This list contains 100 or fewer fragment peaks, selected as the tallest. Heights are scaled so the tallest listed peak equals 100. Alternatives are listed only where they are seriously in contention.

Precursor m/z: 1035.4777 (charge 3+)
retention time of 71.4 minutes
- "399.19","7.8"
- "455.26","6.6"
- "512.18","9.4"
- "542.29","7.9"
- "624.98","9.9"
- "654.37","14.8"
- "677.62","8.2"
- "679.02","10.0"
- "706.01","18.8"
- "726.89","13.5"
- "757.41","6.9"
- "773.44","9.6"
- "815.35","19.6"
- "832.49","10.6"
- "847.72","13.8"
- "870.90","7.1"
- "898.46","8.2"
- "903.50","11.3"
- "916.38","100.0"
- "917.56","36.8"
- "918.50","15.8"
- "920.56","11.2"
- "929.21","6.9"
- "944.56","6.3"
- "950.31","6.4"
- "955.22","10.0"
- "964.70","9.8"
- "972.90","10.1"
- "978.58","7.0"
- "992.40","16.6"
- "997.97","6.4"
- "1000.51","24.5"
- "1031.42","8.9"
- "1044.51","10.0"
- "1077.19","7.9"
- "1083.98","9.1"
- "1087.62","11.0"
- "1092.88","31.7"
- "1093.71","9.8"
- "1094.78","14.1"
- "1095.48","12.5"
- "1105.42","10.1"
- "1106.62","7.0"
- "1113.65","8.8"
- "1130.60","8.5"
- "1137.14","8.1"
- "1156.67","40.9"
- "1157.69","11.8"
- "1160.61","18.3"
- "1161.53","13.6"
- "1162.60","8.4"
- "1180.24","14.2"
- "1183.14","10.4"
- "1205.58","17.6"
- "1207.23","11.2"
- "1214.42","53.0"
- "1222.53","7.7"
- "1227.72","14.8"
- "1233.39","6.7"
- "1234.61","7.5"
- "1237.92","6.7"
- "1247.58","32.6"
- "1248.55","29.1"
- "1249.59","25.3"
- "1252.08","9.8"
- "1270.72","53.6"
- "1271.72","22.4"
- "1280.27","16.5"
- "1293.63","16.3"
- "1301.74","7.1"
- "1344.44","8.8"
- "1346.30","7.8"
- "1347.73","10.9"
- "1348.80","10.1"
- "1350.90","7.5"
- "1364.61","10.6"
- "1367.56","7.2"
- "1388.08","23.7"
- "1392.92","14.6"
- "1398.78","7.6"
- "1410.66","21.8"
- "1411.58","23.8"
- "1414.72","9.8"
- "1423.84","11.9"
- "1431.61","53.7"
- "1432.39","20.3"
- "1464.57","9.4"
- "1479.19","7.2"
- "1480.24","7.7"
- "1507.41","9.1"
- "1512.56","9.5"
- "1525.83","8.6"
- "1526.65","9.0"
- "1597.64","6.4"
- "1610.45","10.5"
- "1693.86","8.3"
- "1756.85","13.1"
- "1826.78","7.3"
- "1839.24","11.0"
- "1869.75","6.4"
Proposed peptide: MKIGSGFLSGGGGTGSSGGSGSGGGGSGGGGGGGSSGRR selected as M+2 (70%) / ELSSFIDKGQELC(cam)ADYSENTFTEYKK selected as M+2 (5%)
Peak labels for the first candidate: b15^2+ (654.37), y9-17 (773.44), b21^2+ (870.90), y24^2+ (898.46), b9-18 (903.50), y12-17 (944.56), b10 (978.58), y13-17 (1031.42), y14 (1105.42), y14 13C (1106.62), b30^2+ (1156.67), b32^2+ (1214.42), a14 (1222.53), b34^2+ (1270.72), y34^2+ (1293.63), b38^2+ or b17-17 (1464.57), b22 (1826.78)

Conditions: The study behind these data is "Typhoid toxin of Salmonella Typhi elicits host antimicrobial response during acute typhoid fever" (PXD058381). The analysed material came from Homo sapiens. The sample: material: blood plasma, immunodepleted of 14 abundant proteins. Digest: trypsin. Acquisition details: instrument LTQ Orbitrap Elite, fragmentation CID. Fragment tolerance: 0.5 m/z.